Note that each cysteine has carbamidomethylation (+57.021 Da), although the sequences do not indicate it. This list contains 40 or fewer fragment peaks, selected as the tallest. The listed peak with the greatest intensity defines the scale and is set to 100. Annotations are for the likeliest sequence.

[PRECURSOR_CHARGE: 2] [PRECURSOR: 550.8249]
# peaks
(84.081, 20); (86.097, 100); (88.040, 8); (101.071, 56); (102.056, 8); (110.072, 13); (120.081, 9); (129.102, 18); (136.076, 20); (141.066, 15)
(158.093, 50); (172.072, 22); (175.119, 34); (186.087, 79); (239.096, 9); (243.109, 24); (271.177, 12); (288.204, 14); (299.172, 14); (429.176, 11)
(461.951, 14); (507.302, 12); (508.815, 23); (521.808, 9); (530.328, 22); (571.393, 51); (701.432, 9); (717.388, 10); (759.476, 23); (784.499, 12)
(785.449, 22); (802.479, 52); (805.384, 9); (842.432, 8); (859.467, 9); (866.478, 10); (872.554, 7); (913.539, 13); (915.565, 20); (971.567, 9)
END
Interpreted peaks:
y1 +R 175.12
y2 +L 288.20
y4 +IE 530.33
y5 +K[Carbamyl] 701.43
y6 +T 802.48
y7 +I 915.57
b2 +NA 186.09
b3 +I 299.17
y6-17 785.45
a2 158.09
a3 271.18
imm L/I 86.10
imm E 102.06
Proposed sequence: NAITK[Carbamyl]IELR
Estimated confidence: probable
Mods: carbamylation on K5; Formula: C47H85N15O15; Calculated monoisotopic mass: 1099.6350 Da; Share of listed intensity explained: 50%; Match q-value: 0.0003; Precursor neutral mass: 1099.635 Da; Residues the ladder does not order: N1-A2, I6-E7

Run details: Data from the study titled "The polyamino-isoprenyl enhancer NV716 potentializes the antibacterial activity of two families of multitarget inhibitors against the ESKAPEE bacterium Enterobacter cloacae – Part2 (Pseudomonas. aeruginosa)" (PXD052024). Sample species: Pseudomonas aeruginosa BWHPSA046. The sample: strain: PAO1; material: total cell lysate; extract: streptavidin enrichment of desthiobiotin-clicked proteins. The proteins underwent trypsin digestion. The spectra were recorded on Q Exactive Plus. These are deconvoluted peaks, so an ion of higher charge, the precursor included, can appear at its 1+ m/z.